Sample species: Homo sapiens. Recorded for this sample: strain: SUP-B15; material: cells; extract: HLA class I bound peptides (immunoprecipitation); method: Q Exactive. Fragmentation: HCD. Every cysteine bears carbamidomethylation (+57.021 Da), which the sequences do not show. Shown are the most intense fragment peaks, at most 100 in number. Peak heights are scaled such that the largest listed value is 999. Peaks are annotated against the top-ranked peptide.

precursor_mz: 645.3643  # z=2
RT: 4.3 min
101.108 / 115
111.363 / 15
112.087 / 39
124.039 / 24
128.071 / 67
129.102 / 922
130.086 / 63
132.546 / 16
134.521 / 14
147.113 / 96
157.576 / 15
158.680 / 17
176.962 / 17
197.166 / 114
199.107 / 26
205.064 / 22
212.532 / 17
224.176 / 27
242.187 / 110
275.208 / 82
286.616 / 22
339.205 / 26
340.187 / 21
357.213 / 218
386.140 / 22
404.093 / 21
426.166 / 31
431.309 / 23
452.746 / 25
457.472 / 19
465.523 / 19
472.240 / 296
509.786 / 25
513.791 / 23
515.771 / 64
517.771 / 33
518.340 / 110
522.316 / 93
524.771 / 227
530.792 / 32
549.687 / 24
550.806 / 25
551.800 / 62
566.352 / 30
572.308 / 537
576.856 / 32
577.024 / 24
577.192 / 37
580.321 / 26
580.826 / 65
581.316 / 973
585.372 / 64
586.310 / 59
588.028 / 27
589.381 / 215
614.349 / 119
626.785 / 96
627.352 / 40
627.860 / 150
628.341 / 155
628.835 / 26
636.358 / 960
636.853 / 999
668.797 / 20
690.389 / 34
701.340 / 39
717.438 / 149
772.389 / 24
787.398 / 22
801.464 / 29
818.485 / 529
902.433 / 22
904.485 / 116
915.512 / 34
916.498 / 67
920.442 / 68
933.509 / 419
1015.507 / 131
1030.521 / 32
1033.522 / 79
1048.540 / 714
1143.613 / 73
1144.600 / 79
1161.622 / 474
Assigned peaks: 101.108 a1, 112.087 Imm-R-NH3, 129.102 y1-H2O, 130.086 y1-NH3, 147.113 y1, 224.176 b2-H2O, 242.187 b2, 275.208 y2, 339.205 b3-H2O, 340.187 b3-NH3, 357.213 b3, 431.309 y3, 472.240 b4, 515.771 y9-H2O++, 518.340 y4, 524.771 y9++, 572.308 b10++, 581.316 y10++, 589.381 y5, 636.358 precursor-H2O++, 636.853 precursor-NH3++, 701.340 b6, 717.438 y6, 772.389 b7, 801.464 y7-NH3, 818.485 y7, 915.512 y8-H2O, 933.509 y8, 1015.507 b9, 1030.521 y9-H2O, 1048.540 y9, 1143.613 b10, 1144.600 y10-NH3, 1161.622 y10
Best hit: KLDDTQASRKK (0.99)
PTMs: none | Calculated monoisotopic mass: 1288.7099 Da | Error: +3.2 ppm | Explained intensity: 80% | Bond coverage: 10 of 10 | Observed mass: 1288.714 Da | Order not fixed by the main ion series: none